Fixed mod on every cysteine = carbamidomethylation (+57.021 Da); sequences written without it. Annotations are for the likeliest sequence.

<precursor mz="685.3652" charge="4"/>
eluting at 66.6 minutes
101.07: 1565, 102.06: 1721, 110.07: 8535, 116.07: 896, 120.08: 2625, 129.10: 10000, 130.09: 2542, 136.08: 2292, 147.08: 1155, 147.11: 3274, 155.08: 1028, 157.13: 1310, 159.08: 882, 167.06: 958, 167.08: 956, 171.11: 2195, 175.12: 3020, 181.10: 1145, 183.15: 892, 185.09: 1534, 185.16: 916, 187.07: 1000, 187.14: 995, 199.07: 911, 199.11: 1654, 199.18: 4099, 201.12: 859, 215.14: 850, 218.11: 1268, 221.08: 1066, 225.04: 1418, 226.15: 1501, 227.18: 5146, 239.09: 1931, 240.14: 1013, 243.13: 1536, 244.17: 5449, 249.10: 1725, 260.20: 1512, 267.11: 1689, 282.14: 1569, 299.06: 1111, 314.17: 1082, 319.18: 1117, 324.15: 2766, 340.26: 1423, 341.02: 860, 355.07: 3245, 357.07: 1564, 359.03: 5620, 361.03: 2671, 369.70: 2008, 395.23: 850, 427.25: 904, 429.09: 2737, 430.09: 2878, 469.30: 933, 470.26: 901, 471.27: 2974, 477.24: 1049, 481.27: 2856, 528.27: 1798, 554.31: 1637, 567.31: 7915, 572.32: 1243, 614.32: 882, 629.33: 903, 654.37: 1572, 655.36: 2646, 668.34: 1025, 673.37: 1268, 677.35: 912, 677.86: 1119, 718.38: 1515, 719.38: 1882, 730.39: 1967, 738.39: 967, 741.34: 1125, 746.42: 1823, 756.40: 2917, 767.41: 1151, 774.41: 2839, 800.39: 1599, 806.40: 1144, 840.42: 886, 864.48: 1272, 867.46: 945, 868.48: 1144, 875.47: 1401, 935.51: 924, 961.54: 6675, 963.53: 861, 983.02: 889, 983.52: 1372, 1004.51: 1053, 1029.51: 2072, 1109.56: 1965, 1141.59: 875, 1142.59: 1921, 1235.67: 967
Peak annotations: 147.11: y(1), 244.17: y(2), 470.26: y(4), 567.31: y(5), 864.48: y(8), 961.54: y(9), 481.27: y(9)++, 614.32: y(11)++, 719.38: y(13)++, 983.02: y(18)++, 471.27: b(4), 572.32: b(5), 673.37: b(6), 774.41: b(7), 756.40: b(14)++, 129.10: y(1)-H2O, 130.09: y(1)-NH3, 226.15: y(2)-H2O, 875.47: y(16)-NH3++, 554.31: b(5)-H2O, 528.27: b(10)-H2O++, 746.42: a(7), 282.14: int(PPS), 324.15: int(EPP), 395.23: int(PPSL), 477.24: int(PIHE), 102.06: imm. E, 110.07: imm. H, 983.52: y(18)++ 13C
ID: RKADTTTPTTIDPIHEPPSLPPEPK
ID confidence: 99%
Could also be: none in contention
Mass error: +1.1 ppm
Protein match: Bromodomain-containing protein 4 (BRD4, O60885)

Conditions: The sample was obtained from Homo sapiens. Sample conditions: material: peripheral blood mononuclear cells; treatment: untreated control; extract: nuclear proteins; method: Q Exactive LC-MS/MS. The digesting enzyme was trypsin. The fragmentation method was HCD.